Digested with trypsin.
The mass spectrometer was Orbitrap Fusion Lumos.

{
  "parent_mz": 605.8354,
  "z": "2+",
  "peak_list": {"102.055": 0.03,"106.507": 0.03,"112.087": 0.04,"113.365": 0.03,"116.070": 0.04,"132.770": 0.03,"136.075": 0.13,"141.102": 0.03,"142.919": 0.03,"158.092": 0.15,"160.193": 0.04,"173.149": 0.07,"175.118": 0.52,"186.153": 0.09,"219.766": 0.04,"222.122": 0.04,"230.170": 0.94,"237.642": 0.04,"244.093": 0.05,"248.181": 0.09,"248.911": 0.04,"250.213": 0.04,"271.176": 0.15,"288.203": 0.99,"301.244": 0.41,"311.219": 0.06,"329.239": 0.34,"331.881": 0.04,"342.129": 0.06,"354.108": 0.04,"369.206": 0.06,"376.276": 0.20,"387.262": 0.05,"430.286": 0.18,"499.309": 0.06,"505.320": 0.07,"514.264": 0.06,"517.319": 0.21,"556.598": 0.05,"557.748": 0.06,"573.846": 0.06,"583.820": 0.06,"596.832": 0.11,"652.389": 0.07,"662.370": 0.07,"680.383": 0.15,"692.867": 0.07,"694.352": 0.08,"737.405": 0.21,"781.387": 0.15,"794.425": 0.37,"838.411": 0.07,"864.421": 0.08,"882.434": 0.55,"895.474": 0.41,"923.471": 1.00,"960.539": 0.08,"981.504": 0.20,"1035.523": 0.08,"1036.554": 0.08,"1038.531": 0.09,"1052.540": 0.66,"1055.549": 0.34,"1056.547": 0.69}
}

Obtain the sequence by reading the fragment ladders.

The 2+ precursor at m/z 605.8354 corresponds to a neutral mass of 1209.656 Da.

y series, read from the C-terminus, beginning at water plus a proton (19.018):
y1 175.118: +156.100 = R
y2 288.203: +113.085 = L/I
y? 694.352: +406.149 = an unread stretch
y? 781.387: +87.035 = S
y? 882.434: +101.047 = T
From the final y ion to the whole peptide (MH+): 328.23 = V with the terminal +229.16

b series read N-terminus first; origin at a proton (1.007):
b1 329.239: +328.232 = V with the terminal +229.16
b2 430.286: +101.047 = T
b3 517.319: +87.033 = S
b4 680.383: +163.064 = Y
b5 737.405: +57.022 = G
b6 794.425: +57.020 = G
b7 923.471: +129.046 = E
b8 1036.554: +113.083 = L/I
Subtracting water and the last b ion from MH+: 156.10 = R

The peptide (+229.16)-VTSYGGELR is the match, with a theoretical mass of 1209.656 Da. The masses do not tell L from I, so that choice is not read from the ladders.

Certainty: 0.99
Peak labels: 102.055 (imm E), 112.087 (imm R-NH3), 136.075 (imm Y), 158.092 (y1-NH3), 175.118 (y1), 230.170 (intact tag), 244.093 (int(GGE)), 271.176 (y2-NH3), 288.203 (y2), 301.244 (a1), 329.239 (b1), 430.286 (b2), 499.309 (b3-H2O), 514.264 (y5-NH3), 517.319 (b3), 596.832 (parent-H2O²⁺), 652.389 (a4), 662.370 (b4-H2O), 680.383 (b4), 694.352 (y6), 737.405 (b5), 781.387 (y7), 794.425 (b6), 864.421 (y8-H2O), 882.434 (y8), 895.474 (a7), 923.471 (b7), 1036.554 (b8)